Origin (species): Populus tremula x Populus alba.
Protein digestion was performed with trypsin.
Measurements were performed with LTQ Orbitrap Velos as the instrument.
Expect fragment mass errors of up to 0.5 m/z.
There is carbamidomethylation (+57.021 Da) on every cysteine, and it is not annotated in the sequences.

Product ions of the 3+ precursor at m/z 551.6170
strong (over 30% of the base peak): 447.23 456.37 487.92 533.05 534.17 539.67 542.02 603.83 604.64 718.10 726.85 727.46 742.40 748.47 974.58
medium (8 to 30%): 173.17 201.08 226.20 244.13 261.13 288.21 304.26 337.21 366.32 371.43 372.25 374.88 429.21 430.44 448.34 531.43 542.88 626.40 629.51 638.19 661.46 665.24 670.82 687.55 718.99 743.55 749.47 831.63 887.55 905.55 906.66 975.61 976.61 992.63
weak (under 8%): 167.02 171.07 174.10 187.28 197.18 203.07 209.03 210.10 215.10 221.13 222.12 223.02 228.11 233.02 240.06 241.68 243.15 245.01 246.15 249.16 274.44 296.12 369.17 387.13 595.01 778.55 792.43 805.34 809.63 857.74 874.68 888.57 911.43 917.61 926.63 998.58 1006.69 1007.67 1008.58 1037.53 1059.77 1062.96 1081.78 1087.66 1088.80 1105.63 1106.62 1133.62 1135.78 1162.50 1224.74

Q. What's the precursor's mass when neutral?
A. In daltons, 1651.829, from (m/z − 1.00728) × 3.

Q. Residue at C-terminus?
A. It is lysine (K).

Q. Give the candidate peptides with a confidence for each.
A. TVIDELAYSITGENK 0.99

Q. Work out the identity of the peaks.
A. y2 261.13, y4 447.23, y6 661.46, y7 748.47, y7(2+) 374.88, y8 911.43, y8(2+) 456.37, y11 1224.74, y12(2+) 670.82, y13(2+) 726.85, b2 201.08, b7 742.40, b8 905.55, b9 992.63, b10 1105.63, b11(2+) 603.83, y2-18 243.15, y2-17 244.13, b9-18(2+) 487.92, b10-18 1087.66, a2 173.17, b4 or y4-18 429.21, y4 13C 448.34, b7 13C 743.55, y7 13C 749.47, b8 13C 906.66, b10-18 13C 1088.80

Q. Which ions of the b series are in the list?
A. b2, b7, b8, b9, b10 and b11.